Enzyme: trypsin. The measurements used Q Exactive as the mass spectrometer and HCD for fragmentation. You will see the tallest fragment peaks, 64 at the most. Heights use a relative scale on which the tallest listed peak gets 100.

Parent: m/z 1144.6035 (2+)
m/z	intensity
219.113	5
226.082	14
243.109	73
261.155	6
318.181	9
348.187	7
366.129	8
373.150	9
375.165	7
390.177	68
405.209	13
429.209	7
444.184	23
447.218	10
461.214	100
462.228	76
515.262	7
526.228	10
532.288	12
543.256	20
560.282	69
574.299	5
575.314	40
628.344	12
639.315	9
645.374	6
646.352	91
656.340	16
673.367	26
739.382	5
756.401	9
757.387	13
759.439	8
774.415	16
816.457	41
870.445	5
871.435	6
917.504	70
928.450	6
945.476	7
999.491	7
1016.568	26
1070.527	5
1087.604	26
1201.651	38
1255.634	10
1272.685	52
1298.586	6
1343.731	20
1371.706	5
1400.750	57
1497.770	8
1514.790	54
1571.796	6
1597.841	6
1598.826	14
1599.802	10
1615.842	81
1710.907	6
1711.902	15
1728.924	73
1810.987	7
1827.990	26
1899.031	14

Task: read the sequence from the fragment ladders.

The precursor at m/z 1144.6035 with charge 2+ has a neutral mass of 2287.192 Da.

The y series is read from the C-terminus and starts from water plus a proton (19.018):
y2 261.155: +242.137 = maybe E + L/I, or K + N; order not shown
y3 348.187: +87.032 = S
y4 405.209: +57.022 = G
y5 462.228: +57.019 = G
y6 575.314: +113.086 = L/I
y7 646.352: +71.038 = A
y8 759.439: +113.087 = L/I
y9 816.457: +57.018 = G
y10 917.504: +101.047 = T
y11 1016.568: +99.064 = V
y12 1087.604: +71.036 = A
y13 1201.651: +114.047 = N
y14 1272.685: +71.034 = A
y15 1343.731: +71.046 = A
y16 1400.750: +57.019 = G
y17 1514.790: +114.040 = N
y18 1615.842: +101.052 = T
y19 1728.924: +113.082 = L/I
y20 1827.990: +99.066 = V
y21 1899.031: +71.041 = A
Mass difference, last y ion to MH+: 389.17 = a stretch of undetermined residues

The b ladder begins at 1.007 (a proton) and is read from the N-terminus:
b2 243.109: +242.102 = maybe N + Q; order not shown
b3 390.177: +147.068 = F
b4 461.214: +71.037 = A
b5 560.282: +99.068 = V
b6 673.367: +113.085 = L/I
b7 774.415: +101.048 = T
b9 945.476: +171.061 = maybe G + N; order not shown
b? 1371.706: +426.230 = a stretch of undetermined residues

The steps fix <242.102>FAVLTNGAANAVTGLALGGS<242.137>, where a mass stands for residues that they leave open. Read L as L or I.

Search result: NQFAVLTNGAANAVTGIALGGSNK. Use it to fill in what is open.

242.102: NQ, 242.102 by calculation
242.137: NK, 242.138 by calculation
Whole peptide: calculated 2287.192 Da, measured 2287.192.

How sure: high, 99%
Annotated peaks:
- y(2), 261.16
- y(3), 348.19
- y(4), 405.21
- y(5), 462.23
- y(6), 575.31
- y(7), 646.35
- y(8), 759.44
- y(9), 816.46
- y(10), 917.50
- y(11), 1016.57
- y(12), 1087.60
- y(13), 1201.65
- y(14), 1272.69
- y(15), 1343.73
- y(16), 1400.75
- y(17), 1514.79
- y(18), 1615.84
- y(19), 1728.92
- y(20), 1827.99
- y(21), 1899.03
- b(2), 243.11
- b(3), 390.18
- b(4), 461.21
- b(5), 560.28
- b(6), 673.37
- b(7), 774.42
- b(9), 945.48
- b(14), 1371.71
- y(7)-H2O, 628.34
- y(17)-NH3, 1497.77
- y(18)-H2O, 1597.84
- y(18)-NH3, 1598.83
- y(19)-H2O, 1710.91
- y(19)-NH3, 1711.90
- b(2)-NH3, 226.08
- b(3)-NH3, 373.15
- b(4)-NH3, 444.18
- b(5)-NH3, 543.26
- b(6)-NH3, 656.34
- b(7)-H2O, 756.40
- b(7)-NH3, 757.39
- b(8)-H2O, 870.45
- b(8)-NH3, 871.44
- b(9)-NH3, 928.45
- b(10)-NH3, 999.49
- b(11)-NH3, 1070.53
- a(5), 532.29
- a(6), 645.37
- internal FA, 219.11
- internal FAV, 318.18